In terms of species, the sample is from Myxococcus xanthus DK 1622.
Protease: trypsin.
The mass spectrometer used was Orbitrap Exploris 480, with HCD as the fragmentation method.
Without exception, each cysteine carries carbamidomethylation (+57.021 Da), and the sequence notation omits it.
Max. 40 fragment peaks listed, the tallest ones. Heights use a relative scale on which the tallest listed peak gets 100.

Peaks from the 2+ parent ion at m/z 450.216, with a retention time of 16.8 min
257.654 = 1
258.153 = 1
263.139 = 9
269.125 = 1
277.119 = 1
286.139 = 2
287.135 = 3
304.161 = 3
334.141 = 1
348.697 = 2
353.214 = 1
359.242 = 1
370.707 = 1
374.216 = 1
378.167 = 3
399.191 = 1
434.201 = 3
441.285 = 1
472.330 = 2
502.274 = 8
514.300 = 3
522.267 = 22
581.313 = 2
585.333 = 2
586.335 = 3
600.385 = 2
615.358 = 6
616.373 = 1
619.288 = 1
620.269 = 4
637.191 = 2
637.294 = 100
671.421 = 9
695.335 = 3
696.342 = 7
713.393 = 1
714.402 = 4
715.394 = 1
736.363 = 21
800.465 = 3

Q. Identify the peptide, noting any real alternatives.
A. YVDAFER [0.99]

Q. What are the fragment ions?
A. 304.16 y2 | 522.27 y4 | 637.29 y5 | 736.36 y6 | 263.14 b2 | 378.17 b3 | 287.14 y2-NH3 | 434.20 y3-NH3 | 619.29 y5-H2O | 620.27 y5-NH3 | 277.12 int FE | 286.14 int VDA | 334.14 int DAF

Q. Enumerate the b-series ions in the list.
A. b2 and b3.

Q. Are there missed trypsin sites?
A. No.

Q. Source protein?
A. RNA polymerase sigma-70 factor, ECF subfamily (MXAN_6058, Q1CZI0), residues 211 to 217.

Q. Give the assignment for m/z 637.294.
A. For m/z 637.294, the assignment is y5: the last 5 residues (DAFER), charge 1+.